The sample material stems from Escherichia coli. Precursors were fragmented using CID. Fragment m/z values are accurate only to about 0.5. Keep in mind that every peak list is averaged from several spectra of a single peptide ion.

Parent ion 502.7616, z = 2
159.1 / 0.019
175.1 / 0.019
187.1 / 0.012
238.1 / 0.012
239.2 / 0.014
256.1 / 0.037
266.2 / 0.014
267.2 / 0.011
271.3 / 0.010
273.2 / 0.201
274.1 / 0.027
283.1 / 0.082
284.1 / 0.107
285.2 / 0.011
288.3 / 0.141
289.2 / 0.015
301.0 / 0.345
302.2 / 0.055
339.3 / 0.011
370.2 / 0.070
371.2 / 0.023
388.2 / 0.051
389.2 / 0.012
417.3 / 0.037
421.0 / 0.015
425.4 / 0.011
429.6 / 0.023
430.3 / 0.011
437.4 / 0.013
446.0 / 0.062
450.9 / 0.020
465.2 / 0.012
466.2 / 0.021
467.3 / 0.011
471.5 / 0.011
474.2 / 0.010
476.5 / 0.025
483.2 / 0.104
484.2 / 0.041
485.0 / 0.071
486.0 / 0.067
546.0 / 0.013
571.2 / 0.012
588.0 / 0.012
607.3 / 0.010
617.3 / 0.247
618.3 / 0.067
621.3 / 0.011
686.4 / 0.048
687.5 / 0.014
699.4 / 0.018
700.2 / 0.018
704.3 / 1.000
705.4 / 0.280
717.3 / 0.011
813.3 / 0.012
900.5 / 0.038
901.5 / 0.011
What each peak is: 288.3 = y2 | 417.3 = y3 | 617.3 = y5 | 704.3 = y6 | 446.0 = y7(2+) | 301.0 = b2 | 388.2 = b3 | 686.4 = y6-H2O | 283.1 = b2-H2O | 284.1 = b2-NH3 | 370.2 = b3-H2O | 483.2 = b4-H2O | 273.2 = a2 | 389.2 = b3 M+1 | 618.3 = y5 M+1 | 687.5 = y6-H2O M+1 | 705.4 = y6 M+1
Rank 1: NWSISELR
Assignment confidence: 0.99
Mods: none; Intensity explained: 78%; Protein's organism: Escherichia coli; Order taken from the database: I4-S5, L7-R8